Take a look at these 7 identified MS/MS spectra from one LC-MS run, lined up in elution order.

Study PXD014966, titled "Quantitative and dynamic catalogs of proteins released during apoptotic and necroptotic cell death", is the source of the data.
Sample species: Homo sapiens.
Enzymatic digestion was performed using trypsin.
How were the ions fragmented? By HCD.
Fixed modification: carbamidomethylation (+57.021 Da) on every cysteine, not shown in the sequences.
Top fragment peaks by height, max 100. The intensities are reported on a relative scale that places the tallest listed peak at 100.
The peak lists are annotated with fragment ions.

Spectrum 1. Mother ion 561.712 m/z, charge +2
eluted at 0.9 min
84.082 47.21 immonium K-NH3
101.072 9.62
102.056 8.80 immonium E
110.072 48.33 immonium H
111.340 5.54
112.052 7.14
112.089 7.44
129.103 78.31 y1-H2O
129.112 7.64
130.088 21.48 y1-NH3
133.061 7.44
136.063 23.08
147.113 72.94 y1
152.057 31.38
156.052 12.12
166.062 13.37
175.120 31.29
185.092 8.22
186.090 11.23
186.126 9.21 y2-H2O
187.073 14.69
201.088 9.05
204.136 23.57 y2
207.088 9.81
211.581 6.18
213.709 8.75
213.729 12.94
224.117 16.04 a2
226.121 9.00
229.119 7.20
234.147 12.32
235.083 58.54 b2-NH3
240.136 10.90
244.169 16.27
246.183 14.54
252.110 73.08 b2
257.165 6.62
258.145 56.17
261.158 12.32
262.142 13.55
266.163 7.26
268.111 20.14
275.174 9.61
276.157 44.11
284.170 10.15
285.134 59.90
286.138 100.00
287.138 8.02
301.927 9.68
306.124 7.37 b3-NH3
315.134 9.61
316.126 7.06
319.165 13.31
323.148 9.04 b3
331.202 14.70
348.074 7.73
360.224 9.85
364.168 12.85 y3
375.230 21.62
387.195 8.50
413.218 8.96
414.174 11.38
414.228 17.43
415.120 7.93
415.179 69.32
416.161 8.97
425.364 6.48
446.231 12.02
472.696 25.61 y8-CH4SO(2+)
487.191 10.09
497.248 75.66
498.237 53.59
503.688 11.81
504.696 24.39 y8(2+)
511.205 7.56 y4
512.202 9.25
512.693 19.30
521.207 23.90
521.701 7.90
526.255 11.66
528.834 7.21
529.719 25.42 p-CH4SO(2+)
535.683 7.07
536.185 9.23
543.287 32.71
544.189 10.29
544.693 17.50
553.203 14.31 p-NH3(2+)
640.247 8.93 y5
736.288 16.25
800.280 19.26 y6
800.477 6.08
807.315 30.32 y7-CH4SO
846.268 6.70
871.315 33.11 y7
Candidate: NHACEM[Oxidation]CGK
Confidence: confident

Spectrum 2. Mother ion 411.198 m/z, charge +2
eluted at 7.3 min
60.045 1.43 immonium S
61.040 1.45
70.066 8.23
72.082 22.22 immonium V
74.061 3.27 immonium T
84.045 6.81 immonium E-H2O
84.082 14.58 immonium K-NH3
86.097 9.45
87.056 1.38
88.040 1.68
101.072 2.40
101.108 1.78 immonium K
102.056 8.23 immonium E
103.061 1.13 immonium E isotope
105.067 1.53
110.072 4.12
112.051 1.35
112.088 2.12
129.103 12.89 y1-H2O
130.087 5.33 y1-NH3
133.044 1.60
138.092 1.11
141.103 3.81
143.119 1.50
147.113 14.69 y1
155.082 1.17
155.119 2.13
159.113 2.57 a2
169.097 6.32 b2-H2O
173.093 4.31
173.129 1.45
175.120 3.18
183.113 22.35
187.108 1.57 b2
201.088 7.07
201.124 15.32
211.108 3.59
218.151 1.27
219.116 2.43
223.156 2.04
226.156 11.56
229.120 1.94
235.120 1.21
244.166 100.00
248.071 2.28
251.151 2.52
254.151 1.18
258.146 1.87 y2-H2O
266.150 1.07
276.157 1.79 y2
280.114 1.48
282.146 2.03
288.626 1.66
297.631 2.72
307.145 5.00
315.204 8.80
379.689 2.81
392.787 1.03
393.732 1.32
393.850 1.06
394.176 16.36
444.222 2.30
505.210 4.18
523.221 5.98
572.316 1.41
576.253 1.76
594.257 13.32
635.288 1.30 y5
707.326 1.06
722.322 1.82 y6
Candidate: VSEETEK
Confidence: probable

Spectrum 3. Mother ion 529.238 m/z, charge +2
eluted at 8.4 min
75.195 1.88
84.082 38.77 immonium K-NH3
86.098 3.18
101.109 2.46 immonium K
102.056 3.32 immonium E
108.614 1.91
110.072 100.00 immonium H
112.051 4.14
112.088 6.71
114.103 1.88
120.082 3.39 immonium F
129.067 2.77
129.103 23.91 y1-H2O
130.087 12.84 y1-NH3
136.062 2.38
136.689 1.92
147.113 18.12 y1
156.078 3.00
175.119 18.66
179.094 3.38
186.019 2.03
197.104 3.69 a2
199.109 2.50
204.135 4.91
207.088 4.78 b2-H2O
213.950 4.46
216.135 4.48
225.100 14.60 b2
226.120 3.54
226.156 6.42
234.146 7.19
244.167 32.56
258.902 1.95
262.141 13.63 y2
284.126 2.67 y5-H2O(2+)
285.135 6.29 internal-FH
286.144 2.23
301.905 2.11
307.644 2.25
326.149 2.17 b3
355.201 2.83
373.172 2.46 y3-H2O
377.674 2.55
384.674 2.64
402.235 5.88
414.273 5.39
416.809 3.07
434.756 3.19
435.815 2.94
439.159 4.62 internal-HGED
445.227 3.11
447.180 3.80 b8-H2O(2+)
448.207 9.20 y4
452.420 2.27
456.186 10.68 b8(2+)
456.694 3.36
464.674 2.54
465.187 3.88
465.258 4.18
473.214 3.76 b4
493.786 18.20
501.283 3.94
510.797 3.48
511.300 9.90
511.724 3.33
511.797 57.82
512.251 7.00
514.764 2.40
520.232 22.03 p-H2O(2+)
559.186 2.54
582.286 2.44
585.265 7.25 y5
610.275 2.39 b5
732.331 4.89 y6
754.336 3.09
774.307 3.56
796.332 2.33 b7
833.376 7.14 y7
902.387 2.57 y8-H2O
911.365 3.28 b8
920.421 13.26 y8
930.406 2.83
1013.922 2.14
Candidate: HSTFHGEDK
Confidence: confident

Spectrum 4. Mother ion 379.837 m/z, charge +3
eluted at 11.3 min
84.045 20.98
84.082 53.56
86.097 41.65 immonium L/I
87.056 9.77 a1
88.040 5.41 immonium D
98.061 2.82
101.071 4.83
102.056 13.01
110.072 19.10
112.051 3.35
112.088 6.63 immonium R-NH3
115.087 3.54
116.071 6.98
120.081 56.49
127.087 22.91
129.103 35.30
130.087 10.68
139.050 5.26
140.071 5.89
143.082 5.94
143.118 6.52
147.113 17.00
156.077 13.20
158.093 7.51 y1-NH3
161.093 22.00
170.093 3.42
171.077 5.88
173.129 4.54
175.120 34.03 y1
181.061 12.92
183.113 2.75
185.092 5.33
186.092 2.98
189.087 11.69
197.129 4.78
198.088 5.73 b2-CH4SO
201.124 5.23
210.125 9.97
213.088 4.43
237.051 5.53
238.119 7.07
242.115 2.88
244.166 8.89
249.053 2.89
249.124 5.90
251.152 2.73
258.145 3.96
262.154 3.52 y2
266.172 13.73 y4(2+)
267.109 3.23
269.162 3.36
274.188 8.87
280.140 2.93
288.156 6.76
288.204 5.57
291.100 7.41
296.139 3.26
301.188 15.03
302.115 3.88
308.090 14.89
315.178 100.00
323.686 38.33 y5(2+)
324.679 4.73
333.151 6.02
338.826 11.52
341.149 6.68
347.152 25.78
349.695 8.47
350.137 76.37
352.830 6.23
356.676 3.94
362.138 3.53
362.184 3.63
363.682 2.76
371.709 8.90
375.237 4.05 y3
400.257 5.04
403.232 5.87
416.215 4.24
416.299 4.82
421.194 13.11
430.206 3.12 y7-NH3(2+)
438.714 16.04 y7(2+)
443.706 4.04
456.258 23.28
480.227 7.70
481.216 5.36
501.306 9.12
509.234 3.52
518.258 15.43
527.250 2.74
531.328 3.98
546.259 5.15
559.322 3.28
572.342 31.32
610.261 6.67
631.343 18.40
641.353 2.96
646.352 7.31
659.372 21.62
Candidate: NM[Oxidation]DDDRLSR
Confidence: confident
Apparently also in the isolation window: TSATVGPK [z=2] - y1 147.113, b2 189.087, y2 244.166, y3 301.188, y4 400.257, y5 501.306, y6 572.342, y7 659.372

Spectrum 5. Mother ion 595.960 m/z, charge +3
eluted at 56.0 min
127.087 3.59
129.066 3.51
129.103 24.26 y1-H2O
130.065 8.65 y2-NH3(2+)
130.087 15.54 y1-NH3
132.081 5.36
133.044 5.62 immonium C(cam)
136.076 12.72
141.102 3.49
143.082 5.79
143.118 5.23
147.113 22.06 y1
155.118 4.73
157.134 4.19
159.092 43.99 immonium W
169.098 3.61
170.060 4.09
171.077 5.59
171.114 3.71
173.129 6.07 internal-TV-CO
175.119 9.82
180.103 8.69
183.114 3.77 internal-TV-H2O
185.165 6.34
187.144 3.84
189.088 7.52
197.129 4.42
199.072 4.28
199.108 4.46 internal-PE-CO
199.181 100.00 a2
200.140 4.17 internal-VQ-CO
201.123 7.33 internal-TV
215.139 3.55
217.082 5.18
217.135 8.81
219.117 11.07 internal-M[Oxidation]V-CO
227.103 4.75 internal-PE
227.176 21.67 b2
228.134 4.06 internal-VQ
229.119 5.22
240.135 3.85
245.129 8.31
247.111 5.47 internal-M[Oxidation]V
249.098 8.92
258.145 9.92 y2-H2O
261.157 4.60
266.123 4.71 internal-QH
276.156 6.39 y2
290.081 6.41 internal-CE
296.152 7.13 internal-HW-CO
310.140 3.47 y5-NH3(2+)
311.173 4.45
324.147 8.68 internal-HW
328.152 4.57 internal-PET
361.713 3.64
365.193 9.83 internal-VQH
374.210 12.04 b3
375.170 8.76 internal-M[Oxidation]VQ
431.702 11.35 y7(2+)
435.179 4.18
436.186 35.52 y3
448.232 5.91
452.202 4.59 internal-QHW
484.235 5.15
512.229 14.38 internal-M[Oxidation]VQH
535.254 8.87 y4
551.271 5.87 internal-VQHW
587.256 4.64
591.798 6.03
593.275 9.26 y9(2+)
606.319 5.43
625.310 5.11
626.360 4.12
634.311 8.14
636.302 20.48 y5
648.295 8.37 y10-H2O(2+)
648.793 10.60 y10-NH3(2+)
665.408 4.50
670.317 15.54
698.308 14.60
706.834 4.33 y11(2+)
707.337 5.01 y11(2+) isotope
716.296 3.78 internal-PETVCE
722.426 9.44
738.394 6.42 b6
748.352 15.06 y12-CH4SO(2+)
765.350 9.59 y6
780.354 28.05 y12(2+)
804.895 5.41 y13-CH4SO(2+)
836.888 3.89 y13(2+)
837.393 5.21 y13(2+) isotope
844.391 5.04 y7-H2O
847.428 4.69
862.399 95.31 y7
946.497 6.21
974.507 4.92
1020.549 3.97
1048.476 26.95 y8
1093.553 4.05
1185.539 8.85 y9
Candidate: LIM[Oxidation]VQHWPETVCEK
Confidence: confident

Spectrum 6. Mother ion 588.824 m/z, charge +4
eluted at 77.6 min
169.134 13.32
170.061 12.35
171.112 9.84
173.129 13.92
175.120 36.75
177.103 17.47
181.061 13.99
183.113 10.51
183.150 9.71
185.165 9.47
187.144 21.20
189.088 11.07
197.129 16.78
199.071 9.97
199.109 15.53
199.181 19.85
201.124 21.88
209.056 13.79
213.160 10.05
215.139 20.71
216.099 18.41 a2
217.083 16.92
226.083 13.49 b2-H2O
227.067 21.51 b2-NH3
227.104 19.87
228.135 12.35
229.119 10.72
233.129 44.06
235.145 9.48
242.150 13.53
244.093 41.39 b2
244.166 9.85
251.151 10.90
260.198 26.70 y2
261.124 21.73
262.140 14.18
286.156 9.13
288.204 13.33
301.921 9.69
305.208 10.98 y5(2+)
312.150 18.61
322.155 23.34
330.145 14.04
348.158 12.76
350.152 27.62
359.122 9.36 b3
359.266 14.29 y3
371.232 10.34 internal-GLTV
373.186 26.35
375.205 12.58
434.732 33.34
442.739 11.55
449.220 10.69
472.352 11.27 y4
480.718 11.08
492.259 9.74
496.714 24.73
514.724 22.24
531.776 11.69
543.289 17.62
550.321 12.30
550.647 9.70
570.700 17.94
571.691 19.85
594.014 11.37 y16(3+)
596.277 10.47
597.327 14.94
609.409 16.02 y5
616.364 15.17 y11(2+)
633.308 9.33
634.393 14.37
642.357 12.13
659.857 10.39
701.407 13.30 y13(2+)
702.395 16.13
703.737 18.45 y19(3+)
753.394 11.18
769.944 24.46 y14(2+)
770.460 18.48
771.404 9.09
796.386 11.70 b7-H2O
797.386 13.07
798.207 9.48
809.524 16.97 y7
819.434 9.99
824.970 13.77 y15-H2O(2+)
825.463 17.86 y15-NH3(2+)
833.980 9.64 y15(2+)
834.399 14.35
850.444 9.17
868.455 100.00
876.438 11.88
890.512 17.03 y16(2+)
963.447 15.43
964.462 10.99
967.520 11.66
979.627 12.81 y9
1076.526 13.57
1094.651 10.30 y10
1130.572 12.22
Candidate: DQDTLIQHGIHDGLTVHLVIK
Confidence: confident

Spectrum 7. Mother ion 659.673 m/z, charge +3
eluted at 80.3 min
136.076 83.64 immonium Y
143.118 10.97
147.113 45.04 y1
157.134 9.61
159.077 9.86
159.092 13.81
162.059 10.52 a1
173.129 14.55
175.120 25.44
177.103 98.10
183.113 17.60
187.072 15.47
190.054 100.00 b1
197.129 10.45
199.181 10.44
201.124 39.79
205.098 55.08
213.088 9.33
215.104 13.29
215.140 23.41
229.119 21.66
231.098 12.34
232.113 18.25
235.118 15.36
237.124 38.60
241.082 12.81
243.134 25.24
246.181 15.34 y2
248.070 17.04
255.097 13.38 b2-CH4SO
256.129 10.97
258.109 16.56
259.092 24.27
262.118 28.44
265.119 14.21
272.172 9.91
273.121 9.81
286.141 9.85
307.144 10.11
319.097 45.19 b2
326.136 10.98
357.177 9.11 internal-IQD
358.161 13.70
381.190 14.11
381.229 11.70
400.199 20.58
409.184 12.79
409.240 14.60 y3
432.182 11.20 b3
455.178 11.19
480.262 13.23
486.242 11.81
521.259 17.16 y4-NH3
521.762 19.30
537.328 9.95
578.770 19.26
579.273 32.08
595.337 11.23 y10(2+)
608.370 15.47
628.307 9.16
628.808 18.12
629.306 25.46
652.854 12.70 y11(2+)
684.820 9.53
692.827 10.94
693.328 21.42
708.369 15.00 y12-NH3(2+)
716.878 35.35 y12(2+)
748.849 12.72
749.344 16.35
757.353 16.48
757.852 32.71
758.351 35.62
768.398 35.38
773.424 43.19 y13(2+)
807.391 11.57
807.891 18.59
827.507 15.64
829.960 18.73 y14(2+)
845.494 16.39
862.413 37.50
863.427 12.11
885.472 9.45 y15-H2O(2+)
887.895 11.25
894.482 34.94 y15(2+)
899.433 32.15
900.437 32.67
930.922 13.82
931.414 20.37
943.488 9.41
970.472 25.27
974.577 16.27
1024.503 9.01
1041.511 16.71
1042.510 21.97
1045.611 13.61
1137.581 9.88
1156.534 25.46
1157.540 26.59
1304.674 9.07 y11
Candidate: [Acetyl]-M[Oxidation]ELIQDTSRPPLEYVK
Confidence: confident